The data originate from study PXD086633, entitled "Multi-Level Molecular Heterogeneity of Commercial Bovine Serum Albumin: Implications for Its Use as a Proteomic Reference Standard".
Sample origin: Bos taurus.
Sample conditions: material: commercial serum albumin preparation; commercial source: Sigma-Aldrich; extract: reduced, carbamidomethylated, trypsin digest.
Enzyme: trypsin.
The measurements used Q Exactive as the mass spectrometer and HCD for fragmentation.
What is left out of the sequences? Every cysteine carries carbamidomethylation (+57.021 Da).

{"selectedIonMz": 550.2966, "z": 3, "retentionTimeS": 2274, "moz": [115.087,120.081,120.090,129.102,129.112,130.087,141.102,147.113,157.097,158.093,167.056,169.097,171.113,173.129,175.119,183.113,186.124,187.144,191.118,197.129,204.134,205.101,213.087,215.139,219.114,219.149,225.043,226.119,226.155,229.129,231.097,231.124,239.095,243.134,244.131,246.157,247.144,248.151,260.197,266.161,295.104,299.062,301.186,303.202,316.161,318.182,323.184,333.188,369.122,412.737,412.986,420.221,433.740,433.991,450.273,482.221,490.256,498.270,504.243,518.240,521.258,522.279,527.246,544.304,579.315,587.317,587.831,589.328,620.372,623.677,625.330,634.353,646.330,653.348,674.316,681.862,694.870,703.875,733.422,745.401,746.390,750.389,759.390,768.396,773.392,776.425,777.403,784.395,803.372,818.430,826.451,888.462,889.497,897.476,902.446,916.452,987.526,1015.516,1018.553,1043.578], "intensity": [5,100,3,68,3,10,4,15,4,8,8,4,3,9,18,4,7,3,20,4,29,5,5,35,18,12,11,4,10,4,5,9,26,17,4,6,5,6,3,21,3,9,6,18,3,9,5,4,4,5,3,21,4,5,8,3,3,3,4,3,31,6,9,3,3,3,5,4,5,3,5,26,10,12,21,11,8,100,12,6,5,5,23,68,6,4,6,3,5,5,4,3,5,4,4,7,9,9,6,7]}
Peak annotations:
175.119 → y1
246.157 → y2
333.188 → y3
420.221 → y4
634.353 → y6
733.422 → y7
1018.553 → y9
587.831 → y10^2
653.348 → y11^2
703.875 → y12^2
768.396 → y13^2
243.134 → b2
316.161 → b5^2
916.452 → b7
1015.516 → b8
158.093 → y1-17
229.129 → y2-17
504.243 → y5-17
579.315 → y10-17^2
694.870 → y12-18^2
759.390 → y13-18^2
215.139 → a2
888.462 → a7
987.526 → a8
518.240 → internal ETMR
129.112 → Imm-R
Match: IETMREK[+27.9949]VLTSSAR
Posterior probability: 90%
PTMs: formylation on K7; Share of listed intensity explained: 37%; Bond coverage: 11 of 13; From protein: Albumin (ALB, A0A140T897); Neutral mass: 1647.868 Da; Order taken from the database: E6-K7, L9-T10